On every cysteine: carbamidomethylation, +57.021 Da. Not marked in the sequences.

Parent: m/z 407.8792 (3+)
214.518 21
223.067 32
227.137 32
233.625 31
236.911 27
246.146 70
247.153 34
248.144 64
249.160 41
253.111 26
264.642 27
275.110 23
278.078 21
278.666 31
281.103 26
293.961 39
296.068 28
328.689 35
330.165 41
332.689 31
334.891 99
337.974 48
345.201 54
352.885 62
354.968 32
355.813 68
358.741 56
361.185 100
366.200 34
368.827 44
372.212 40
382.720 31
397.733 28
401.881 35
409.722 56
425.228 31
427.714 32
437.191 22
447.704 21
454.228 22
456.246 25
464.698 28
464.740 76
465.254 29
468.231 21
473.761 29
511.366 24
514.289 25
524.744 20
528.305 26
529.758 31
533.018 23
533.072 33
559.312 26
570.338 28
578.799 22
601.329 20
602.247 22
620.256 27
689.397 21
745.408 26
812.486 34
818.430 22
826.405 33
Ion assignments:
361.185 → y3 +DAR
689.397 → y6 +SLK
345.201 → y6++
818.430 → y7 +E
409.722 → y7++
620.256 → b5
464.740 → y8-H2O++
602.247 → b5-H2O
248.144 → a2
401.881 → prec-H2O+++
330.165 → internal ESL
Ranking:
#1 QFQESLKDAR 90%
Share of listed intensity explained: 23%
Bonds covered: 4 of 9
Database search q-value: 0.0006
Protein's organism: Saccharomyces cerevisiae
Order not shown by the fragments: Q1-Q3, L6-K7, D8-R10

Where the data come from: Sample: Saccharomyces cerevisiae. Recorded for this sample: material: mitochondria. Peptides were produced with trypsin as the protease. Data were collected on impact II. Where isotope peaks gave a fragment's charge, it was converted to its singly charged m/z.